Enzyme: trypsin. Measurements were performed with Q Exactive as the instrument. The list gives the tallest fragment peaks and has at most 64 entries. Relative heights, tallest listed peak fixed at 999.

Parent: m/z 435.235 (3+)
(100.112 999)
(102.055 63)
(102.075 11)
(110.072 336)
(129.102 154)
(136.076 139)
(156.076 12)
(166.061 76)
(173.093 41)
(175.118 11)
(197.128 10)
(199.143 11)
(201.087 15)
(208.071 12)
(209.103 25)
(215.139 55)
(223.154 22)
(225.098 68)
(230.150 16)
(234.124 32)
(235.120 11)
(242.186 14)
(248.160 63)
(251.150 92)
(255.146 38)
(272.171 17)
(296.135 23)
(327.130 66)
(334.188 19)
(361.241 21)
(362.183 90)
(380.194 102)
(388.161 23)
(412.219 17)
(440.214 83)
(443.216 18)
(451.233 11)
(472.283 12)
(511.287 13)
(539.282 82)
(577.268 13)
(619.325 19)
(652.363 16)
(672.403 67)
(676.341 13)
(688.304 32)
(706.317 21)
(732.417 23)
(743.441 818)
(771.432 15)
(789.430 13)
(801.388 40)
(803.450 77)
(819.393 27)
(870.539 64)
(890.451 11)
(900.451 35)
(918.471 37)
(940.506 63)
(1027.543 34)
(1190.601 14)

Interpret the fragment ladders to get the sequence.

The neutral mass of the precursor (m/z 435.235, 3+) is 1302.683 Da.

y-ion ladder, read starting at the C-terminus, from H2O plus a proton (19.018):
y2 248.160: +229.142 = a gap, perhaps K + T
y3 361.241: +113.081 = L/I
y5 619.325: +258.084 = a gap consistent with E + E
y6 732.417: +113.092 = L/I
y7 803.450: +71.033 = A
y8 940.506: +137.056 = H
y9 1027.543: +87.037 = S
y10 1190.601: +163.058 = Y
Remainder from the last y ion to MH+: 113.09 = L/I

Result: LYSHAL[258.084 Da]L[229.142 Da], incomplete where a mass is shown. Any L could be I.

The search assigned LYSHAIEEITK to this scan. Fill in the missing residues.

258.084 = EE (calculated 258.085)
229.142 = TK (calculated 229.143)
Total: 1302.682 Da calculated, 1302.683 Da from the precursor.

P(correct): 99%
Ion assignments: 110.072 imm(H), 129.102 y1-H2O, 136.076 imm(Y), 803.450 y7, 102.055 imm(E), 248.160 y2, 940.506 y8, 1027.543 y9, 732.417 y6, 361.241 y3, 619.325 y5, 334.188 b6-H2O²⁺, 230.150 y2-H2O, 1190.601 y10, 472.283 y4-H2O